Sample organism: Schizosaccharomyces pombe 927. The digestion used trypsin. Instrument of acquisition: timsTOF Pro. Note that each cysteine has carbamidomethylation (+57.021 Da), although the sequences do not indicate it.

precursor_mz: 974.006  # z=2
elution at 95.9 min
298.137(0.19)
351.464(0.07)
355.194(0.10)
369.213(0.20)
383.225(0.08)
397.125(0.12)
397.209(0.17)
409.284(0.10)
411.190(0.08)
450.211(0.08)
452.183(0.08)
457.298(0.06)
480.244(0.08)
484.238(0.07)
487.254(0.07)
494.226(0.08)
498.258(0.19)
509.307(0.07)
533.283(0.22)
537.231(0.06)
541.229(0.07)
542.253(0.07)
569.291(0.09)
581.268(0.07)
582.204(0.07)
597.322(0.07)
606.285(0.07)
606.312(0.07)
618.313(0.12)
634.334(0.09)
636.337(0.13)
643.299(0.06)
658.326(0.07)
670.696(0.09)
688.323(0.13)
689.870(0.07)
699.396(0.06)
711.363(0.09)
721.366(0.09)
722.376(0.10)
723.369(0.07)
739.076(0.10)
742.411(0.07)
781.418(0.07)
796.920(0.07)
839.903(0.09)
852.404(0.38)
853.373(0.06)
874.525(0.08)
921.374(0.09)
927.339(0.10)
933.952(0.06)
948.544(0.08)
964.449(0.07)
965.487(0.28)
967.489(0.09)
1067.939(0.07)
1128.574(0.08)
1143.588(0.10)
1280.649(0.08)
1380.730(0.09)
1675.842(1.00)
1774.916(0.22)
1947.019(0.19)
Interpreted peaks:
- 533.283: y4
- 634.334: y5 +T
- 721.366: y6 +S
- 852.404: y7 +M
- 965.487: y8 +I
- 689.870: y12(2+)
- 1675.842: y15 +PEA
- 1774.916: y16 +V
- 369.213: b4
- 498.258: b5 +E
- 569.291: b6 +A
- 480.244: b5-H2O
- 298.137: internal-PEA
- 397.209: internal-VPEA
- 484.238: internal-PEAVS
Suggested sequence: ATVPEAVSNIIMSTPFNR
Est. probability: 0.99
Modified residues: none
Cleavages seen: 10 of 17
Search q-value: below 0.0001
Protein's organism: Schizosaccharomyces pombe
Observed mass: 1945.997 Da